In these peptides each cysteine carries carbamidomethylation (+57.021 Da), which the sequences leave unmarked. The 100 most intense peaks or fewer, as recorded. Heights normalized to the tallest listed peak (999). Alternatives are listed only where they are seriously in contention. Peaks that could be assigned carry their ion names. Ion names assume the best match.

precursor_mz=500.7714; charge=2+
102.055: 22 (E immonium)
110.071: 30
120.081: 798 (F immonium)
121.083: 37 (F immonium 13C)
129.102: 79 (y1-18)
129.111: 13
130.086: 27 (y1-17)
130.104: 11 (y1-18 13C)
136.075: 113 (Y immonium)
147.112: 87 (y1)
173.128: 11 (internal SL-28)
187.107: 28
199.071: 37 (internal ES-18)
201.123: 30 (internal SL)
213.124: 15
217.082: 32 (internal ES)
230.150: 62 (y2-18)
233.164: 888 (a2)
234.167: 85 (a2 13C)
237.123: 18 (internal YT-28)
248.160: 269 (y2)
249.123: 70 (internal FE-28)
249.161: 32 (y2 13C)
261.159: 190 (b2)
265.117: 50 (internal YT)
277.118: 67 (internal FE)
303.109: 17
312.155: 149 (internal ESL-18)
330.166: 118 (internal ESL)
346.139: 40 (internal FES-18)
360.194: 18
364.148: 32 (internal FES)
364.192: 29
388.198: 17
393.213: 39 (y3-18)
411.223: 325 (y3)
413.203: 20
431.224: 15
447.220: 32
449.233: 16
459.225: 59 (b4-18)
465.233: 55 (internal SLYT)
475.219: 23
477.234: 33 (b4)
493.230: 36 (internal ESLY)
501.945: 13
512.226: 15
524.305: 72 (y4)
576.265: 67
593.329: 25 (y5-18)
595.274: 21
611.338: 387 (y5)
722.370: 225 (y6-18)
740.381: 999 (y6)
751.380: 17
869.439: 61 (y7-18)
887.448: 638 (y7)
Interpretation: LFESLYTK
Match confidence: 99%
Modified residues: none; Theoretical neutral mass: 999.5277 Da; Backbone bonds with an ion: 7 of 7; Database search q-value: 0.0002; Stretches of unproven order: none

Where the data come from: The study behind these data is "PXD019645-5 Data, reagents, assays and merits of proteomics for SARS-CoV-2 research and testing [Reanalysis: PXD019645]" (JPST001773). The digest was prepared with trypsin. The mass spectrometer was Orbitrap Fusion Lumos.